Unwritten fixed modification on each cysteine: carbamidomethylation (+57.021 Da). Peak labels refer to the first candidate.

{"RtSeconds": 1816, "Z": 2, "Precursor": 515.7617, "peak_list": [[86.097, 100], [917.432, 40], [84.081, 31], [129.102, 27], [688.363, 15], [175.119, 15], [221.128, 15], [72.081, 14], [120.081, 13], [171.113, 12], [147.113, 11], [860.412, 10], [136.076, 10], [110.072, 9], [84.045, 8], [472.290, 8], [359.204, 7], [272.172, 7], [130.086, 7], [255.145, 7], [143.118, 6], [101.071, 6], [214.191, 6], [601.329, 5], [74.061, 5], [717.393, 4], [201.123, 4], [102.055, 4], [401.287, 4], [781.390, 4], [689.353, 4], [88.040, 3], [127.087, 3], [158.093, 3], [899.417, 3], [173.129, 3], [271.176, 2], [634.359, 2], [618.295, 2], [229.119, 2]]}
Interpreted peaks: immonium E-H2O 84.05, immonium L/I 86.10, immonium D 88.04, immonium E 102.06, a2 143.12, y1-NH3 158.09, b2 171.11, internal LS-CO 173.13, y1 175.12, internal LS 201.12, y2-NH3 255.15, y2 272.17, y3 359.20, y4 472.29, y5 601.33, y6 688.36, y8 860.41, y9-H2O 899.42, y9 917.43
Suggested sequence: IGGDSELSPR (near certain, 99%)
Modifications: none; Elemental formula: C42H71N13O17; Cleavages seen: 8 of 9; Organism: Dreissena polymorpha; Precursor neutral mass: 1029.509 Da; Residues whose order the peaks leave open: G3-D4

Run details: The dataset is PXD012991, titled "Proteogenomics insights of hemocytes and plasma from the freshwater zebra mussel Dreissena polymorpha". The sample derives from Dreissena polymorpha. Protease: trypsin. The instrument used was Q Exactive.